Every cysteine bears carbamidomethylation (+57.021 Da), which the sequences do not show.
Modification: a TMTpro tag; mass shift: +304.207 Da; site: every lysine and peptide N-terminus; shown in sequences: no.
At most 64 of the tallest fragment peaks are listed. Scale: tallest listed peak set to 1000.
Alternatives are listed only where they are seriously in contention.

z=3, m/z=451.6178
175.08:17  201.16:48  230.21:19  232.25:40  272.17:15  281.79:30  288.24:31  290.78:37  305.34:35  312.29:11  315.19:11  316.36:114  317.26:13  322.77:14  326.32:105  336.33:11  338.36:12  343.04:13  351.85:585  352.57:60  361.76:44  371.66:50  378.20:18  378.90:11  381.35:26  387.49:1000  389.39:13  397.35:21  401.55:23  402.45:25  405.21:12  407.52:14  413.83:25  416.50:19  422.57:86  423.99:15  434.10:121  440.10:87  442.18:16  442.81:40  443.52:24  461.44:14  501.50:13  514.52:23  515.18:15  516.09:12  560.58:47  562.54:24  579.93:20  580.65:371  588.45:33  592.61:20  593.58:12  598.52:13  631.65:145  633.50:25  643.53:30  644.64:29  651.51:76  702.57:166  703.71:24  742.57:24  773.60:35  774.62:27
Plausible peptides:
* GVVAAAEK 98%
Modifications: only the fixed ones; Chemical formula: C48[13C]14H107N11[15N]4O17; Precursor mass error: -0.4 ppm; Matched intensity: 67%; Bond coverage: 4 of 7; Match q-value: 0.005; Specificity: one end was not made by the enzyme; Stretches of unproven order: G1-V3, E7-K8
Peak identities: b4^2+ 316.36 | y3^2+ 326.32 | b5^2+ 351.85 | b6^2+ 387.49 | y5^2+ 397.35 | b3 560.58 | y2-H2O 562.54 | y2 580.65 | b4 631.65 | y3-H2O 633.50 | y3 651.51 | b5 702.57 | b5 iso1 703.71 | b6 773.60

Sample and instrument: The sample under study is from Mus musculus. Digestion enzyme: trypsin. Data were collected with CID fragmentation on Orbitrap Eclipse. Fragments were measured at unit resolution, so match them within 0.5 m/z.